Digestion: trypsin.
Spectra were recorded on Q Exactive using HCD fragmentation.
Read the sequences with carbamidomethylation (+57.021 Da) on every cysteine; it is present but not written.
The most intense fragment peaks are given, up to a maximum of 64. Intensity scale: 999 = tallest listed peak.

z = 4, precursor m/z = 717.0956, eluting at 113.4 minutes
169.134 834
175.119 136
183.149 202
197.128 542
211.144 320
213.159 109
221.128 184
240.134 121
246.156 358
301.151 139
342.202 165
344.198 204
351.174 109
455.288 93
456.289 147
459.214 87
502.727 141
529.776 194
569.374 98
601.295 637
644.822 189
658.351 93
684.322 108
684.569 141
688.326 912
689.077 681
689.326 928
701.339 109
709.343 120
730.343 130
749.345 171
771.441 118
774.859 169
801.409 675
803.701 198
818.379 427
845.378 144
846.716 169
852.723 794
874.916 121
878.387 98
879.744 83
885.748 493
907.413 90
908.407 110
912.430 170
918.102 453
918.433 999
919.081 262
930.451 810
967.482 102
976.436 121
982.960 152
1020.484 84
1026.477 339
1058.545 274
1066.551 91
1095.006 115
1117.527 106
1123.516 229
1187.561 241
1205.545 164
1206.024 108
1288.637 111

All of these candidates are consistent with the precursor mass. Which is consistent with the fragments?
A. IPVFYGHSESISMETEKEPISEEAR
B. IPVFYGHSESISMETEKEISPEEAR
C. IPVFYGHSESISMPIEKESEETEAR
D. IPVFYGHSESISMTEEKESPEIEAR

B, peptide IPVFYGHSESISMETEKEISPEEAR. Matched b and y fragment ions: 25 for A, 28 for B, 19 for C and 23 for D.

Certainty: almost certain
Matched peaks:
m/z 169.13: int. PV-CO
m/z 175.12: y1
m/z 183.15: a2
m/z 197.13: int. PV
m/z 211.14: b2
m/z 246.16: y2
m/z 301.15: y5++
m/z 344.20: int. PVF
m/z 529.78: y9++
m/z 601.30: y5
m/z 644.82: y11++
m/z 688.33: y6
m/z 701.34: int. PVFYGH
m/z 709.34: y12++
m/z 730.34: y19+++
m/z 749.35: y20+++
m/z 774.86: y13++
m/z 801.41: y7
m/z 803.70: y21+++
m/z 818.38: y14++
m/z 852.72: y22+++
m/z 874.92: y15++
m/z 885.75: y23+++
m/z 918.10: y24+++
m/z 918.43: y16++
m/z 930.45: y8
m/z 982.96: y17++
m/z 1026.48: y18++
m/z 1058.55: y9
m/z 1095.01: y19++
m/z 1117.53: b10
m/z 1123.52: y20++
m/z 1288.64: y11